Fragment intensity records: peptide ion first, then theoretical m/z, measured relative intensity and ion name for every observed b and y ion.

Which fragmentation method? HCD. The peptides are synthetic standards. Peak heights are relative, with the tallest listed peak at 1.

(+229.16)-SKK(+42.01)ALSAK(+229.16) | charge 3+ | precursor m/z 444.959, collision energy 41
308.205:0.72 b3(2+), 343.724:0.02 b4(2+), 376.276:0.65 y1,
444.789:0.01 y6(2+), 445.297:0.93 b2, 447.313:0.51 y2,
534.345:1.00 y3, 615.403:0.22 b3, 647.429:0.35 y4,
686.440:0.15 b4, 718.466:0.10 y5

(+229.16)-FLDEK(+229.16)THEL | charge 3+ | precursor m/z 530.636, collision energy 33
132.102:0.02 y1, 261.145:0.02 y2, 377.239:0.03 b1,
398.203:0.09 y3, 428.758:0.02 y5(2+), 490.323:0.03 b2,
493.279:0.30 y6(2+), 499.251:0.03 y4, 546.329:0.41 b5(2+),
596.853:1.00 b6(2+), 605.350:0.21 b3, 607.335:0.02 y8(2+),
665.382:0.33 b7(2+), 729.903:0.03 b8(2+), 734.392:0.03 b4

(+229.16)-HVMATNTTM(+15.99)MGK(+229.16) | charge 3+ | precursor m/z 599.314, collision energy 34
233.652:0.02 b2(2+), 282.672:0.01 y3(2+), 299.173:0.08 b3(2+),
334.691:0.16 b4(2+), 356.190:0.09 y4(2+), 367.229:0.16 b1,
376.276:0.15 y1, 385.215:0.09 b5(2+), 406.714:0.05 y5(2+),
433.297:1.00 y2, 442.237:0.16 b6(2+), 466.298:0.25 b2,
492.760:0.10 b7(2+), 543.284:0.02 b8(2+), 564.338:0.79 y3,
597.338:0.23 b3, 668.375:0.25 b4, 711.373:0.29 y4,
769.423:0.17 b5, 812.421:0.09 y5, 883.466:0.19 b6,
913.468:0.02 y6, 984.513:0.04 b7, 1085.561:0.02 b8

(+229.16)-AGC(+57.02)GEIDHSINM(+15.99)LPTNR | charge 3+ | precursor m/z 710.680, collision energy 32
175.119:0.11 y1, 289.162:0.01 y2, 301.207:0.04 b1,
358.229:0.01 b2, 390.210:0.03 y3, 487.262:0.57 y4,
518.259:0.07 b3, 535.250:0.65 b8(2+), 575.281:0.07 b4,
578.766:0.85 b9(2+), 599.803:0.22 y10(2+), 600.346:0.21 y5,
635.308:0.12 b10(2+), 657.317:0.06 y11(2+), 692.330:0.33 b11(2+),
704.323:0.49 b5, 713.859:0.03 y12(2+), 747.382:0.11 y6,
765.848:0.28 b12(2+), 817.408:0.18 b6, 822.390:0.15 b13(2+),
861.425:0.38 y7, 915.417:0.03 y16(2+), 932.435:1.00 b7,
974.509:0.22 y8, 978.461:0.03 b16(2+), 1061.541:0.32 y9,
1069.493:0.07 b8, 1156.525:0.01 b9, 1198.600:0.04 y10,
1313.627:0.03 y11

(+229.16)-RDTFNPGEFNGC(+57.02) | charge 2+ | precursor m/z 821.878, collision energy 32
179.048:0.24 y1, 236.070:0.26 y2, 350.113:0.13 y3,
386.271:0.06 b1, 480.759:0.09 b6(2+), 497.181:0.09 y4,
501.298:0.27 b2, 509.269:0.18 b7(2+), 573.791:1.00 b8(2+),
647.325:0.33 b9(2+), 704.346:0.88 b10(2+), 732.857:0.40 b11(2+),
749.414:0.15 b4, 780.298:0.76 y7, 863.457:0.93 b5,
894.341:0.05 y8, 1017.531:0.08 b7, 1146.574:0.32 b8,
1293.642:0.08 b9, 1407.685:0.06 b10

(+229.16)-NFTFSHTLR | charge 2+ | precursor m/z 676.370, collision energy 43
175.119:1.00 y1, 288.203:0.21 y2, 344.213:0.72 b1,
389.251:0.15 y3, 482.248:0.11 b6(2+), 491.282:0.51 b2,
526.310:0.14 y4, 532.772:0.13 b7(2+), 592.329:0.65 b3,
613.342:0.11 y5, 739.398:0.53 b4, 760.410:0.13 y6,
826.430:0.84 b5, 861.458:0.15 y7, 963.489:0.06 b6,
1008.526:0.14 y8

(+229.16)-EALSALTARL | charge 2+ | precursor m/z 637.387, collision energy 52
132.102:0.03 y1, 288.203:0.09 y2, 359.213:1.00 b1,
430.250:0.98 b2, 460.288:0.11 y4, 543.334:0.65 b3,
573.372:0.01 y5, 630.366:0.89 b4, 644.409:0.03 y6,
701.403:0.44 b5, 731.441:0.06 y7, 814.487:0.06 b6,
915.535:0.04 b7

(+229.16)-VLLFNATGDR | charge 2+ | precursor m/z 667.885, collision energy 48
175.119:1.00 y1, 290.146:0.05 y2, 329.239:0.87 b1,
347.167:0.09 y3, 442.323:0.81 b2, 448.215:0.08 y4,
519.252:0.09 y5, 555.407:0.65 b3, 633.295:0.12 y6,
702.475:0.23 b4, 780.363:0.10 y7, 816.518:0.12 b5,
887.555:0.05 b6, 893.448:0.08 y8, 1006.532:0.09 y9

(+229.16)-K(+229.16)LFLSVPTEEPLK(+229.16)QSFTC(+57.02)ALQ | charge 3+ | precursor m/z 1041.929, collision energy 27
147.076:0.24 y1, 260.160:0.24 y2, 331.198:0.06 y3,
350.760:0.01 b2(2+), 424.294:0.02 b3(2+), 480.836:0.06 b4(2+),
491.228:0.11 y4, 524.352:0.16 b5(2+), 573.886:1.00 b6(2+),
587.428:0.02 b1, 592.276:0.10 y5, 622.413:0.03 b7(2+),
672.936:0.08 b8(2+), 737.458:0.18 b9(2+), 739.344:0.04 y6,
761.418:0.22 y11(2+), 801.979:0.54 b10(2+), 825.940:0.02 y12(2+),
826.376:0.04 y7, 847.581:0.01 b3, 850.505:0.04 b11(2+),
890.461:0.01 y13(2+), 907.047:0.07 b12(2+), 954.435:0.06 y8,
960.665:0.03 b4, 989.511:0.33 y15(2+), 1039.046:0.02 y16(2+),
1047.697:0.05 b5, 1085.676:0.19 b13(2+), 1146.765:0.27 b6,
1149.706:0.13 b14(2+), 1193.222:0.09 b15(2+), 1266.756:0.12 b16(2+),
1311.693:0.03 y9, 1317.280:0.09 b17(2+), 1397.295:0.03 b18(2+),
1432.814:0.10 b19(2+), 1473.908:0.02 b9, 1489.356:0.08 b20(2+),
1521.830:0.08 y11, 1602.951:0.04 b10, 1650.872:0.02 y12,
1978.015:0.01 y15